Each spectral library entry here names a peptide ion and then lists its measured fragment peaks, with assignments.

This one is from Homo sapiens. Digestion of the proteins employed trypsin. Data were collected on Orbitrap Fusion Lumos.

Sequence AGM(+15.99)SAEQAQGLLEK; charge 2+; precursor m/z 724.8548
126.055	50	?
129.102	67	y1-H2O
142.954	20	?
147.112	46	y1
178.220	62	?
189.087	50	?
217.082	42	?
226.154	25	?
243.134	26	?
244.165	100	?
286.104	36	?
337.158	27	?
362.530	31	?
389.234	42	y3
559.347	46	y5
717.320	32	?
758.433	66	y7
762.385	37	?
997.521	37	y9-H2O
1015.540	83	y9
1016.531	47	?
1086.566	39	y10
1173.601	60	y11
Assignment confidence: secure, 99%